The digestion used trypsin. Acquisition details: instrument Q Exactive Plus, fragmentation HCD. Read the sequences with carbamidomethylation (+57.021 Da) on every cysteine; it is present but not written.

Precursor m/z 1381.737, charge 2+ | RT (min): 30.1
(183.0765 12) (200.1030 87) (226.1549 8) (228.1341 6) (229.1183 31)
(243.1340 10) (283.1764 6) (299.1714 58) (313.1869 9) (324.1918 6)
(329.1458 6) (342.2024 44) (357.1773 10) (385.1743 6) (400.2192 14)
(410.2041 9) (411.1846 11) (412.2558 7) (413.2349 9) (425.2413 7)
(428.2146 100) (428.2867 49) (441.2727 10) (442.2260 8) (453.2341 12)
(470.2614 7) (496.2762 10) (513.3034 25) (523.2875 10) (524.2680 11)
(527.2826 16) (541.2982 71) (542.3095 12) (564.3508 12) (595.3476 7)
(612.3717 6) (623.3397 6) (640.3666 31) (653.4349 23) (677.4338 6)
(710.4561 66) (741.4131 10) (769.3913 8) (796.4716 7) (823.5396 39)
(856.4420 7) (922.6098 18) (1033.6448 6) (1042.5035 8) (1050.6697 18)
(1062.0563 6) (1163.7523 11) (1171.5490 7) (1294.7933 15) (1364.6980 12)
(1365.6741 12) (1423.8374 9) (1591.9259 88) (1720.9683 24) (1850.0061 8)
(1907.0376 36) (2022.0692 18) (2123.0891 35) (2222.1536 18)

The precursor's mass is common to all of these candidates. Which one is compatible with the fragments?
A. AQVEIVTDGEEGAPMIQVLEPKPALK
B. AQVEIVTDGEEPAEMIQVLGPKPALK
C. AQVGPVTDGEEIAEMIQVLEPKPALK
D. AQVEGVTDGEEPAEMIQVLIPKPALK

(B)

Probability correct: 99%
Assigned peaks:
b4: 428.2146
y15: 1591.9259
b2: 200.1030
b5: 541.2982
y7: 710.4561
b3: 299.1714
y4: 428.2867
internal-VEI: 342.2024
y8: 823.5396
y18: 1907.0376
y20: 2123.0891
internal-VE: 229.1183
b6: 640.3666
a5: 513.3034
y16: 1720.9683
y6: 653.4349
y10: 1050.6697
y9: 922.6098
y19: 2022.0692
y12: 1294.7933
a4: 400.2192
b2-NH3: 183.0765
b4-NH3: 411.1846
b5-NH3: 524.2680
y11: 1163.7523
b5-H2O: 523.2875
internal-VEIV: 441.2727
internal-QVE: 357.1773
b7: 741.4131
internal-EI: 243.1340
b4-H2O: 410.2041
y13: 1423.8374
internal-PK: 226.1549
b10: 1042.5035
y17: 1850.0061
b11: 1171.5490
internal-QVEI: 470.2614
b8: 856.4420
y15²⁺: 796.4716
a6: 612.3717
y10-NH3: 1033.6448
internal-VEI-H2O: 324.1918
internal-GPK: 283.1764
b6-NH3: 623.3397
internal-QV: 228.1341
y20²⁺: 1062.0563